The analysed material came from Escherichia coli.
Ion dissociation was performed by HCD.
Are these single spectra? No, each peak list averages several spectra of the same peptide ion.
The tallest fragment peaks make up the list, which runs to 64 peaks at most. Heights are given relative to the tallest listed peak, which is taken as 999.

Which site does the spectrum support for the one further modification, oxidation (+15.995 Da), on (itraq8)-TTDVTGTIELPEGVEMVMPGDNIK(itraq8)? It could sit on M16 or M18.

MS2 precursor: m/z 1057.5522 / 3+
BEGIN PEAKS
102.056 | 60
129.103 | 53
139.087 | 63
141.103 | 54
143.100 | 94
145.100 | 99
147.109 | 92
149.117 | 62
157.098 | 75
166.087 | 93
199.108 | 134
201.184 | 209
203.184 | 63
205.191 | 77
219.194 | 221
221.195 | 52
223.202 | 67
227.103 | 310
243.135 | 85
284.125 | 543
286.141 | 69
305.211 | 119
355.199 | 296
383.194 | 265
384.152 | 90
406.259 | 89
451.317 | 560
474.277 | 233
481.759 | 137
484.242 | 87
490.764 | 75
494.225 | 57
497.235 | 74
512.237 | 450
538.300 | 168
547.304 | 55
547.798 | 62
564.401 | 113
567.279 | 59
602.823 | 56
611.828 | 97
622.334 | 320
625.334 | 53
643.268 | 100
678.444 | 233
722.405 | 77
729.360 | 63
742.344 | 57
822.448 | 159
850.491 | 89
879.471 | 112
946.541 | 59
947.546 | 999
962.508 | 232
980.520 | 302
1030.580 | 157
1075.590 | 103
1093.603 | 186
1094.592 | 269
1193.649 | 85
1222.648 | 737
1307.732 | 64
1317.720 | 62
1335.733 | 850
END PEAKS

y7^2 at 547.798, y7 at 1094.592 and y8 at 1193.649 can be matched with the modification on M18, but not with it on M16. The peptide is (itraq8)-TTDVTGTIELPEGVEMVM(ox)PGDNIK(itraq8); the site is M18.

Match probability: 99%
Peak assignments: 947.55 -> y6, 1335.73 -> b10, 1222.65 -> b9, 451.32 -> y1, 284.13 -> internal PEG, 512.24 -> internal PEGVE, 622.33 -> b3, 227.10 -> internal PE, 980.52 -> b7, 1094.59 -> y7, 383.19 -> internal PEGV, 474.28 -> y6^2, 678.44 -> y3, 962.51 -> b7-H2O, 1093.60 -> b8, 822.45 -> b5, 1030.58 -> y7-CH4SO, 199.11 -> internal PE-CO, 305.21 -> tag ion, 564.40 -> y2, 879.47 -> b6, 1075.59 -> b8-H2O, 643.27 -> internal PEGVEM, 384.15 -> internal PGDN, 406.26 -> b1, 850.49 -> y5, 243.14 -> internal IE, 1193.65 -> y8, 157.10 -> internal GV, 497.24 -> internal PGDNI, 286.14 -> internal EGV, 1307.73 -> a10, 1317.72 -> b10-H2O, 547.80 -> y7^2, 102.06 -> imm. E, 129.10 -> internal GV-CO